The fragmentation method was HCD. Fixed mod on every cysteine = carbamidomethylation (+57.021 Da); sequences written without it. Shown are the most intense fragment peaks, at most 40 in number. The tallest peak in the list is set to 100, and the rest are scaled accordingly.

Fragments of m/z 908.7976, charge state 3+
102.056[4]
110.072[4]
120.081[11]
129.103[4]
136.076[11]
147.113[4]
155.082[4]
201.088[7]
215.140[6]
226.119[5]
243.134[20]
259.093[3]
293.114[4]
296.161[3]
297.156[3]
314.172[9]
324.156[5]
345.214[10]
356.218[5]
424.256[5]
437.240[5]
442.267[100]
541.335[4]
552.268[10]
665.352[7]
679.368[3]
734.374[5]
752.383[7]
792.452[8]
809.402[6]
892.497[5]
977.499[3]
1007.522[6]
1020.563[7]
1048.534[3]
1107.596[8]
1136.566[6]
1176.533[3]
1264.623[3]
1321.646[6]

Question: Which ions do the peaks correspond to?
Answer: 147.113 (y(1) +K), 345.214 (y(3) +PT), 442.267 (y(4) +P), 541.335 (y(5) +V), 892.497 (y(8) +GFF), 1007.522 (y(9) +D), 1136.566 (y(10) +E), 1264.623 (y(12) +GA), 1321.646 (y(13) +G), 809.402 (y(17)++), 243.134 (b(2) +LE), 356.218 (b(3) +L), 679.368 (b(6) +PPE), 792.452 (b(7) +L), 1020.563 (b(9) +DI), 1107.596 (b(10) +S), 129.103 (y(1)-H2O), 424.256 (y(4)-H2O), 215.140 (a(2)), 155.082 (int PG), 201.088 (int AE), 226.119 (int PGA), 296.161 (int PPT), 297.156 (int PGAA), 324.156 (int PPE), 437.240 (int ELPP), 552.268 (int PPELD), 665.352 (int PPELDI), 102.056 (imm E), 120.081 (imm F)

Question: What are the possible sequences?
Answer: LELPPELDISPGAAGGAEDGFFVPPTK (confidence 0.99)

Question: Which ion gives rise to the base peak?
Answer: m/z 442.267 represents y(4), namely the last 4 residues (PPTK), charge 1+.

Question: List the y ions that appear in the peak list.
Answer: y1, y3, y4, y5, y8, y9, y10, y12, y13 and y17.

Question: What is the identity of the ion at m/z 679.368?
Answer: m/z 679.368, ion b(6), the first 6 residues (LELPPE), charge 1+.

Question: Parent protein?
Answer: Coatomer subunit alpha (COPA, P53621), residues 886 to 912.